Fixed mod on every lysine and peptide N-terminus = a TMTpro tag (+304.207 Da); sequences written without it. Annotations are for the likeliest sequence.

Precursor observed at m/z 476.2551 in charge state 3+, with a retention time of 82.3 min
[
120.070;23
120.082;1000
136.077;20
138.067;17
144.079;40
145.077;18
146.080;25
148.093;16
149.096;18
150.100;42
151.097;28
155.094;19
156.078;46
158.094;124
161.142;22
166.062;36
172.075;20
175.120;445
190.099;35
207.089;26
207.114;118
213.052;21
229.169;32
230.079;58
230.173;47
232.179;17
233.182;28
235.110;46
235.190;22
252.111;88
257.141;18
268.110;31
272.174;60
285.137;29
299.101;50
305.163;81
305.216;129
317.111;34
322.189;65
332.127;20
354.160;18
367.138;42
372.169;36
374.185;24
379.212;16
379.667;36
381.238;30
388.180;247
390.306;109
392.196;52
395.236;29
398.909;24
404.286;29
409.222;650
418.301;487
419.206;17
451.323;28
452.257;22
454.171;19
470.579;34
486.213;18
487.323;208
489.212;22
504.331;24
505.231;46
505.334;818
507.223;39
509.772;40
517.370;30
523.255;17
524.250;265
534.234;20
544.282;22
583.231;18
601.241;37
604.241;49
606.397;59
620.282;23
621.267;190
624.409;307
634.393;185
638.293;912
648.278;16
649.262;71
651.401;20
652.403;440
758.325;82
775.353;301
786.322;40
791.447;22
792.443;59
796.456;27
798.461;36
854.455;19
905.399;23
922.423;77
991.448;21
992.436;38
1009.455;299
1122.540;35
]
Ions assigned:
175.120	y_1
322.189	y_2
409.222	y_3
524.250	y_4
638.293	y_5
775.353	y_6
388.180	y_6^2
922.423	y_7
1009.455	y_8
505.231	y_8^2
418.301	b_1
505.334	b_2
652.403	b_3
395.236	b_4^2
452.257	b_5^2
509.772	b_6^2
158.094	y_1-NH3
305.163	y_2-NH3
392.196	y_3-NH3
507.223	y_4-NH3
620.282	y_5-H2O
621.267	y_5-NH3
758.325	y_6-NH3
379.667	y_6-NH3^2
905.399	y_7-NH3
991.448	y_8-H2O
992.436	y_8-NH3
487.323	b_2-H2O
634.393	b_3-H2O
544.282	b_7-H2O^2
390.306	a_1
624.409	a_3
470.579	precursor-NH3^3
207.114	int SF-CO
230.079	int ND
235.110	int SF
252.111	int HN
257.141	int FH-CO
285.137	int FH
299.101	int NDS-H2O
317.111	int NDS
354.160	int SFH-H2O
367.138	int HND
372.169	int SFH
454.171	int HNDS
486.213	int SFHN
120.082	imm(F)
305.216	intact tag
Sequence: LSFHNDSFR
Probability: 99%
Modified residues: only the fixed ones; Monoisotopic mass: 1425.7326 Da; Precursor error: +7.6 ppm; Share of listed intensity explained: 85%; Protein match: Intermembrane lipid transfer protein VPS13C (Vps13c, Q8BX70); Protein positions: 1955-1963; Measured neutral mass: 1425.743 Da

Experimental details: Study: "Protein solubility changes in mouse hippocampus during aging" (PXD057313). In terms of species, the sample is from Mus musculus. Sample details: run type: fraction series; material: hippocampus; fraction: 6. The digest was prepared with trypsin. How were the spectra acquired? On Orbitrap Exploris 480, using HCD.